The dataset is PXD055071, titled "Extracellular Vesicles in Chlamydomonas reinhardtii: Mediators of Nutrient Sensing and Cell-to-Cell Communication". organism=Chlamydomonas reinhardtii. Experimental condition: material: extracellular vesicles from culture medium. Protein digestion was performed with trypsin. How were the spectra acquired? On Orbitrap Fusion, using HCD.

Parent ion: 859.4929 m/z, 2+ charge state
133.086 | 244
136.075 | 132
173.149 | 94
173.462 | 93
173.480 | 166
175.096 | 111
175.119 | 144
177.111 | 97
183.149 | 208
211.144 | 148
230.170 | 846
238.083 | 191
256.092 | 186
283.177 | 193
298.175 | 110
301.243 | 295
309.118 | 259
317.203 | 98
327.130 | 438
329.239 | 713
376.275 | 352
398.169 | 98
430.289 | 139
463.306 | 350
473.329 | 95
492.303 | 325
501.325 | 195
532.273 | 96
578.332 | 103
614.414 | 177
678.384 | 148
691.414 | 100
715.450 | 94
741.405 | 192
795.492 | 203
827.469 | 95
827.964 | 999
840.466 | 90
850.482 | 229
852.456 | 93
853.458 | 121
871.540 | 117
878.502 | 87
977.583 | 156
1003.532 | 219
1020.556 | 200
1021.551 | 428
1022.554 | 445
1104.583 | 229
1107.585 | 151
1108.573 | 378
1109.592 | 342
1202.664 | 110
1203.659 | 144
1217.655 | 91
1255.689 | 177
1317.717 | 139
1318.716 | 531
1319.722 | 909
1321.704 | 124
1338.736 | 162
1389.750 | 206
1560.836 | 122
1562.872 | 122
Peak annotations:
136.075,Imm-Y
230.170,intact tag
301.243,a1
329.239,b1
376.275,y1
430.289,b2
463.306,y2
473.329,a3
501.325,b3
578.332,y3
614.414,b4
715.450,b5
741.405,y4
840.466,y5
850.482,parent-H2O²⁺
878.502,b6
977.583,b7
1003.532,y6
1104.583,y7
1217.655,y8
1255.689,b9
1389.750,y10
Shortlist:
1. (tmt)-VTAITYVYDSK(tmt) (99%)
PTMs: a TMT 6/10/11-plex tag on the N-terminus and a TMT 6/10/11-plex tag on K11; Calculated monoisotopic mass: 1716.9704 Da; Precursor error: +0.5 ppm; Neutral mass: 1716.971 Da